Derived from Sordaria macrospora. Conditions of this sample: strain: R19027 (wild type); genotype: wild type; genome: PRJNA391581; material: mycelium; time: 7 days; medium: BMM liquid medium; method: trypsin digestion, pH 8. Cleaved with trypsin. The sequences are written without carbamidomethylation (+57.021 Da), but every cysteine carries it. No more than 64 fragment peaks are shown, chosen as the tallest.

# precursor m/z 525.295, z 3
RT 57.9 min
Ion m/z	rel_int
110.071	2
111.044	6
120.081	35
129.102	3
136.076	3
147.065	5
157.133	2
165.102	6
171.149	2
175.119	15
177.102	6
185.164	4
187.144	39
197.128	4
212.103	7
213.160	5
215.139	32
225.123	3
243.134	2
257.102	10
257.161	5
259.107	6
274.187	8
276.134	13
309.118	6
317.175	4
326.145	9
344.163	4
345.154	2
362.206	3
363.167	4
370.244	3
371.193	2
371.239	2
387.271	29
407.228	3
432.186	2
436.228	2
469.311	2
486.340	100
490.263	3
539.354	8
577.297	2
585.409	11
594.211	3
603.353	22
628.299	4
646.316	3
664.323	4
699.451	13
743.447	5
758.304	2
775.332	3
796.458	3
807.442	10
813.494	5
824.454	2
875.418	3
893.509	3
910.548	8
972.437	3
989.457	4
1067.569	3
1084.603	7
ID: TLFQSSPNNVVLVR (confidence 0.99)
Formula: C70H116N20O21; Calculated monoisotopic mass: 1572.8624 Da; Matched intensity: 73%; Cleavages seen: 12 of 13; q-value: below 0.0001; From protein: Protein SDS23 (SMACR_03525, A0A8S9A3Z6); Protein positions: 142-155; Organism: Sordaria macrospora
Assignments:
120.081  imm(F)
175.119  y1
185.164  int. VL-CO
187.144  a2
197.128  b2-H2O
212.103  int. PN
213.160  int. VL
215.139  b2
257.161  y2-NH3
274.187  y2
276.134  int. FQ
326.145  int. PNN
345.154  int. FQS-H2O
362.206  b3
363.167  int. FQS
370.244  y3-NH3
387.271  y3
469.311  y4-NH3
486.340  y4
490.263  b4
577.297  b5
585.409  y5
646.316  b6-H2O
664.323  b6
699.451  y6
796.458  y7-NH3
813.494  y7
875.418  b8
893.509  y8-NH3
910.548  y8
972.437  b9-NH3
989.457  b9
1084.603  y10